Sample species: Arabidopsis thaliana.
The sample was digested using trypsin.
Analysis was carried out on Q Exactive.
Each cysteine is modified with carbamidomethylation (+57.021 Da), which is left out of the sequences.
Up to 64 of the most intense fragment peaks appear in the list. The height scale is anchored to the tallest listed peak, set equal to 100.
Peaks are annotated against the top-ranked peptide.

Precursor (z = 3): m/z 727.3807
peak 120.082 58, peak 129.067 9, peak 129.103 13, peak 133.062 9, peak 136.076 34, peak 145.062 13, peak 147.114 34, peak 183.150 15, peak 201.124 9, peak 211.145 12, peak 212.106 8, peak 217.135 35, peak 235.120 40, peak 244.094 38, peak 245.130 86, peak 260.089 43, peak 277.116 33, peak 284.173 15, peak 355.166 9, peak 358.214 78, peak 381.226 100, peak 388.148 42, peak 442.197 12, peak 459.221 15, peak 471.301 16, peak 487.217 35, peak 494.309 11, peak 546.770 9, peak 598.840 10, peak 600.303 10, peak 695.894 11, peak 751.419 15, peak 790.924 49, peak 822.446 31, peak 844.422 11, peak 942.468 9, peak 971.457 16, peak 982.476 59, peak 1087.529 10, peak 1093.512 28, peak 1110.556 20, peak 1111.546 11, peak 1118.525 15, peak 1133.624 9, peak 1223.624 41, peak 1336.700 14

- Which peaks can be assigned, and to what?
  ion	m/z
y1	147.114
y2	284.173
y3	381.226
y4	494.309
y6	751.419
y7	822.446
y8	982.476
y9	1110.556
y10	1223.624
y11	1336.700
y13 2+	790.924
b2	145.062
b3	260.089
b4	388.148
b5	487.217
b6	600.303
b8	844.422
y1-H2O	129.103
y9-NH3	1093.512
y9-H2O 2+	546.770
a5	459.221
internal LP-CO	183.150
internal LP	211.145
internal PF-CO	217.135
internal PH	235.120
internal DQ	244.094
internal PF	245.130
internal LPF	358.214
internal LPFL	471.301
imm. F	120.082

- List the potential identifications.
  SGDQVLPFLLQCAEQLPHK [99%]

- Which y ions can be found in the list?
  y1, y2, y3, y4, y6, y7, y8, y9, y10, y11 and y13.

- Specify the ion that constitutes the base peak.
  m/z 381.226 is identified as y3, representing the last 3 residues (PHK), charge 1+.

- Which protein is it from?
  Nuclear cap-binding protein subunit 1 (ABH1, Q9SIU2), residues 42 to 60; it is shared, with other genes numbering 4.

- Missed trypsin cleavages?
  Zero missed sites.